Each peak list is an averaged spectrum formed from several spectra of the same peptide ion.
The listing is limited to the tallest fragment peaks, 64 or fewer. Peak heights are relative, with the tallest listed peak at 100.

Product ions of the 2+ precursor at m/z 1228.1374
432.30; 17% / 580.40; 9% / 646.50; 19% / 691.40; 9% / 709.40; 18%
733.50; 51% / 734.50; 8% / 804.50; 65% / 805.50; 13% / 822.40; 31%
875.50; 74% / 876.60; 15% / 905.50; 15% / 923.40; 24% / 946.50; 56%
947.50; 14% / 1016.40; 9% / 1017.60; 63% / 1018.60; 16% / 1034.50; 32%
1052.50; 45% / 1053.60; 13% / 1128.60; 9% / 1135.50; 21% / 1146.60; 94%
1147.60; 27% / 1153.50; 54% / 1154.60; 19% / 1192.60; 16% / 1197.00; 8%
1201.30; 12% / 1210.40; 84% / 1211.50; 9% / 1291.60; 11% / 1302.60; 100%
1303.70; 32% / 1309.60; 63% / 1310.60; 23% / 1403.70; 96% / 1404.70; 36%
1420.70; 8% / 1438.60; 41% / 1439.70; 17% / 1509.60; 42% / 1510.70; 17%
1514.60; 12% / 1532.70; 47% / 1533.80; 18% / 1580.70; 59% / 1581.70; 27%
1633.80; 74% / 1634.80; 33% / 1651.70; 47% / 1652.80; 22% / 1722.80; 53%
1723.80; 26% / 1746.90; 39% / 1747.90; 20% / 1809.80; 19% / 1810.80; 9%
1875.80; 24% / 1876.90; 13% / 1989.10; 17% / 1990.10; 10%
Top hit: HETVLELTETGVEAAAASTISVAR
Certainty: 0.99
Mods: none
Chemical formula: C104H175N29O39
Share of listed intensity explained: 98%
Cleavages seen: 16 of 23
Source protein: Plasma protease C1 inhibitor (Serping1, Q6P734)
Taxon: Rattus norvegicus
Interpreted peaks:
432.30 → y4
733.50 → y7
804.50 → y8
875.50 → y9
946.50 → y10
1017.60 → y11
1146.60 → y12
1302.60 → y14
1403.70 → y15
1532.70 → y16
1633.80 → y17
1746.90 → y18
1875.80 → y19
1989.10 → y20
580.40 → b5
709.40 → b6
822.40 → b7
923.40 → b8
1052.50 → b9
1153.50 → b10
1210.40 → b11
1309.60 → b12
1438.60 → b13
1509.60 → b14
1580.70 → b15
1651.70 → b16
1722.80 → b17
1809.80 → b18
1128.60 → y12-H2O
691.40 → b6-H2O
1034.50 → b9-H2O
1135.50 → b10-H2O
1192.60 → b11-H2O
1291.60 → b12-H2O
1420.70 → b13-H2O
646.50 → y6 or b12-H2O^2
905.50 → b8-H2O or b18^2
734.50 → y7 M+1
805.50 → y8 M+1
876.60 → y9 M+1
947.50 → y10 M+1
1018.60 → y11 M+1
1053.60 → b9 M+1
1147.60 → y12 M+1
1154.60 → b10 M+1
1211.50 → b11 M+1
1303.70 → y14 M+1
1310.60 → b12 M+1
1404.70 → y15 M+1
1439.70 → b13 M+1
1510.70 → b14 M+1
1533.80 → y16 M+1
1581.70 → b15 M+1
1634.80 → y17 M+1
1652.80 → b16 M+1
1723.80 → b17 M+1
1747.90 → y18 M+1
1810.80 → b18 M+1
1876.90 → y19 M+1
1990.10 → y20 M+1

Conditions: Organism: Rattus norvegicus. Note that fragmentation was by CID. The fragment scans are low resolution (about ±0.5 m/z).